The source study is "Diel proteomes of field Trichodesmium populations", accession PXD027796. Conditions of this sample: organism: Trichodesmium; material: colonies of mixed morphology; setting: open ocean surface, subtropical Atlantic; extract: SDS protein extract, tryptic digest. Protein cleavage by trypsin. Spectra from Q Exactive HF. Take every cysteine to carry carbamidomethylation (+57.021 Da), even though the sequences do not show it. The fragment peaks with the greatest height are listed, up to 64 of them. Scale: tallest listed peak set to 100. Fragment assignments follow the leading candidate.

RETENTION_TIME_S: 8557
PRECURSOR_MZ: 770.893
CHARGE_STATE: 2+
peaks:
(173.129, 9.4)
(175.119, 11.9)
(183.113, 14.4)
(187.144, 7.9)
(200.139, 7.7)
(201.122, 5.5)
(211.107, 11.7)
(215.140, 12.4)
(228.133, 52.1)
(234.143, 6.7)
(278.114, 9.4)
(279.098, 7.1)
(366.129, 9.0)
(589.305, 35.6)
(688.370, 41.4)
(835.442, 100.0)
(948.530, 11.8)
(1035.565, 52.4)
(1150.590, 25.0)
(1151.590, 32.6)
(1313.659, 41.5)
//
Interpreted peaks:
173.129 → internal SI-28
175.119 → y1
183.113 → internal SI-18
200.139 → a2
201.122 → internal SI
211.107 → b2-17
228.133 → b2
278.114 → internal NY
279.098 → internal YD
366.129 → internal YDS
589.305 → y5
688.370 → y6
835.442 → y7
948.530 → y8
1035.565 → y9
1150.590 → y10
1151.590 → y10 M+1
1313.659 → y11
Leading candidate: LNYDSIFVNTAQR, probability 0.99
Modifications: none; Elemental formula: C68H105N19O22; Calculated mass: 1539.7682 Da; Cleavages seen: 8 of 12; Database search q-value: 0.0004; Observed mass: 1539.771 Da